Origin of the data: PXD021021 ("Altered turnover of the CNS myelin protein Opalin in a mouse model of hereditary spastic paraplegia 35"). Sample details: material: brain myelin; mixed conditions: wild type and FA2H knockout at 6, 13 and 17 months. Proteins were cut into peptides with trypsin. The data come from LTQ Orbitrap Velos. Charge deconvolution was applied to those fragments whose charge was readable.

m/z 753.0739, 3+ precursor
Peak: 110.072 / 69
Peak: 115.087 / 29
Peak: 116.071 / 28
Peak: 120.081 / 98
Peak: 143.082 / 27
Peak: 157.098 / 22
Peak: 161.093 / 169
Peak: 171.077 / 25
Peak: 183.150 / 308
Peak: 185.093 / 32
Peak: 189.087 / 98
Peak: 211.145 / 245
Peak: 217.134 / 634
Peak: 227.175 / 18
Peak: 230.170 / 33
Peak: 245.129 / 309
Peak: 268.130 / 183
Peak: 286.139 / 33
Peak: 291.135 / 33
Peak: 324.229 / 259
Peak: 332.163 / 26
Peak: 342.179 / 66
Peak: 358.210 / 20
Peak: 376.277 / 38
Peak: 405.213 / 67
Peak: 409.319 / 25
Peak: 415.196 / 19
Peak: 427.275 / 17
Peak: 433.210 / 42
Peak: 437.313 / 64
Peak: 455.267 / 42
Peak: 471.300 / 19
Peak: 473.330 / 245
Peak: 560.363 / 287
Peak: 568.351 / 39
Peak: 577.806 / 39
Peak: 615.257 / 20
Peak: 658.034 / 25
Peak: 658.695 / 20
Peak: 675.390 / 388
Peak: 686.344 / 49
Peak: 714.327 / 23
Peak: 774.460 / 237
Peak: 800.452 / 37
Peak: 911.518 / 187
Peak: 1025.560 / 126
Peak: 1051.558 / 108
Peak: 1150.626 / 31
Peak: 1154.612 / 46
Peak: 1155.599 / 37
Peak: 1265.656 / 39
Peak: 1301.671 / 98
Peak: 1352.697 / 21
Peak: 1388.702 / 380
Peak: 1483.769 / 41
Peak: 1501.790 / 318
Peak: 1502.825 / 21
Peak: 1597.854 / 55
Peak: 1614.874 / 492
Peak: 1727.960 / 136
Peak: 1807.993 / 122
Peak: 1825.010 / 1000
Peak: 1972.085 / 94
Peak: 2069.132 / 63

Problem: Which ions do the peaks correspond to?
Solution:
* 110.07 = H immonium
* 120.08 = F immonium
* 157.10 = internal SP-CO
* 161.09 = a(2)
* 171.08 = b(2)-H2O
* 183.15 = internal PI-CO
* 185.09 = internal SP
* 189.09 = b(2)
* 211.15 = internal PI
* 217.13 = internal PF-CO
* 227.18 = internal IL
* 230.17 = whole tag
* 245.13 = internal PF
* 268.13 = b(3)-H2O
* 286.14 = b(3)
* 324.23 = internal PIL
* 332.16 = internal SPF
* 342.18 = internal PFP
* 376.28 = y(1)
* 405.21 = a(4)
* 415.20 = b(4)-H2O
* 433.21 = b(4)
* 437.31 = internal PILL
* 455.27 = internal PFPI
* 471.30 = internal FPIL
* 473.33 = y(2)
* 560.36 = y(3)
* 568.35 = internal PFPIL
* 577.81 = y(8)++
* 658.03 = y(15)+++
* 675.39 = y(4)
* 686.34 = y(10)-NH3++
* 774.46 = y(5)
* 911.52 = y(6)
* 1025.56 = y(7)
* 1154.61 = y(8)
* 1301.67 = y(9)
* 1388.70 = y(10)
* 1483.77 = b(13)
* 1501.79 = y(11)
* 1597.85 = y(12)-NH3
* 1614.87 = y(12)
* 1727.96 = y(13)
* 1807.99 = y(14)-NH3
* 1825.01 = y(14)
* 1972.09 = y(15)
* 2069.13 = y(16)

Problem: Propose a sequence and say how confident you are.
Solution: TSPFPILLSFENHVDSPK[TMT6plex] (0.99)